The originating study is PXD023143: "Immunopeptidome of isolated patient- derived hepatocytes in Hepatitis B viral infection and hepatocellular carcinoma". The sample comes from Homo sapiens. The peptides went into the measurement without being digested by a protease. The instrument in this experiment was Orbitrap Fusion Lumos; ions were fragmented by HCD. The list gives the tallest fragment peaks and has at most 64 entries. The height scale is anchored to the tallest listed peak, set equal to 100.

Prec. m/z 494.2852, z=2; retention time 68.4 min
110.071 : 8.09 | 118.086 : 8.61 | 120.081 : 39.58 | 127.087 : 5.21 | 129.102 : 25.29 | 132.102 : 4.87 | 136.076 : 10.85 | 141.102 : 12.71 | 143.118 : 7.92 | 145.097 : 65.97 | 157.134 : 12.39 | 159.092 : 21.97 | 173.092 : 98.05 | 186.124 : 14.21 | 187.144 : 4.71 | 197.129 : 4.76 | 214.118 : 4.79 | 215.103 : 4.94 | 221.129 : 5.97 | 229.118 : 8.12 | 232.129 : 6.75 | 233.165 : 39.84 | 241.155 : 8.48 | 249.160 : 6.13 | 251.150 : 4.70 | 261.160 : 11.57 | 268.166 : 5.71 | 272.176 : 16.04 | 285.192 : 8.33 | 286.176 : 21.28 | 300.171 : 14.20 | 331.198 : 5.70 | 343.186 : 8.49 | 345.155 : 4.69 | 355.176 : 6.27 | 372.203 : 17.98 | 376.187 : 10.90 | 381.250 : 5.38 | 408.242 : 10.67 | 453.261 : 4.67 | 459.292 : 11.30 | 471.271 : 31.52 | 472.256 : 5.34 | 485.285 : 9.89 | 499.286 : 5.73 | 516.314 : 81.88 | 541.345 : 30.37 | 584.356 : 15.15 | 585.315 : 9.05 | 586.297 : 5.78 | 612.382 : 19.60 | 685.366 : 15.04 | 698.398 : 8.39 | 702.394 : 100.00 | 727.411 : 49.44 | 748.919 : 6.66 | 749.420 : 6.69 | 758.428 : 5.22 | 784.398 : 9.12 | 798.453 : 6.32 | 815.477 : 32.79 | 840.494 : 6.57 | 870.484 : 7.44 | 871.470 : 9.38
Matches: {"TALWGKVNV": "confident, 99%"}
Mass error: +0.9 ppm
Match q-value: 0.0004
Neutral mass: 986.556 Da
Order not shown by the fragments: T1-A2
Peak annotations: 702.394 y6+, 173.092 b2+, 516.314 y5+, 145.097 a2+, 815.477 y7+, 471.271 int. WGKV, 159.092 imm(W), 286.176 b3+, 372.203 int. WGK, 272.176 int. LW-CO, 685.366 y6-NH3+, 186.124 int. GK, 300.171 int. LW, 459.292 y4+, 408.242 y7++, 485.285 int. LWGK, 118.086 y1+, 343.186 y6-NH3++, 285.192 int. GKV, 870.484 b8+, 232.129 y2+, 798.453 y7-NH3+, 499.286 y5-NH3+, 268.166 b3-H2O+, 331.198 y3+, 472.256 b4+, 215.103 y2-NH3+, 214.118 y2-H2O+